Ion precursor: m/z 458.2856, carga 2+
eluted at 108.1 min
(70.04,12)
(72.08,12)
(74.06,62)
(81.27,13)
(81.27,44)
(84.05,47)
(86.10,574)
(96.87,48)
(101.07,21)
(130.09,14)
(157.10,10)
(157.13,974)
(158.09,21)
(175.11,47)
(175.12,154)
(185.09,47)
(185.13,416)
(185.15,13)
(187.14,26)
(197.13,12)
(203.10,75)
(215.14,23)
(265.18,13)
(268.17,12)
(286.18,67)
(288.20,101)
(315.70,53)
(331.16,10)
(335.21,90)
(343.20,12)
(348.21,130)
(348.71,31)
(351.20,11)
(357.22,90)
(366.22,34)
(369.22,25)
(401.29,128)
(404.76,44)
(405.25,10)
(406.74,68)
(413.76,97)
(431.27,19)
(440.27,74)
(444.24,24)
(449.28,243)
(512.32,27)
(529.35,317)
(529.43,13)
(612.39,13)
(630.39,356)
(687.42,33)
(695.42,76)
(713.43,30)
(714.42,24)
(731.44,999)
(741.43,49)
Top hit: ALTTQLIR, probability 99%
PTMs: none
Molecular formula: C40H74N12O12
Theoretical neutral mass: 914.5549 Da
Cleavages seen: 6 of 7
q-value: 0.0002
Observed mass: 914.557 Da
Fragment assignments: 731.44 = y6, 157.13 = a2, 86.10 = immonium L/I, 185.13 = b2, 630.39 = y5, 529.35 = y4, 449.28 = parent-18(2+), 175.12 = y1, 401.29 = y3, 288.20 = y2, 413.76 = y7-18(2+), 357.22 = y6-18(2+), 203.10 = TT internal, 286.18 = b3, 74.06 = immonium T, 315.70 = y5(2+), 84.05 = immonium Q-17, 185.09 = TT-18 internal, 366.22 = y6(2+), 713.43 = y6-18, 512.32 = y4-17, 187.14 = LT-28 internal, 369.22 = b4-18, 714.42 = y6-17, 444.24 = LTTQ internal, 215.14 = LT internal, 101.07 = immonium Q, 158.09 = y1-17, 612.39 = y5-18, 265.18 = y4(2+), 268.17 = b3-18, 343.20 = TQL internal, 197.13 = LT-18 internal, 331.16 = TTQ internal

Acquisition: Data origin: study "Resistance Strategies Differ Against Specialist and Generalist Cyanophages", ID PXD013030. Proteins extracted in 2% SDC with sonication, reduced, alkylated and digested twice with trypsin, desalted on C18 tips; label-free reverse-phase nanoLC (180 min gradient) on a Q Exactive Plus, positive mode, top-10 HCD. Recorded for this sample: organism: Synechococcus; treatment: cyanophage infection. The peptides come from proteins digested with trypsin. Precursors were fragmented using HCD.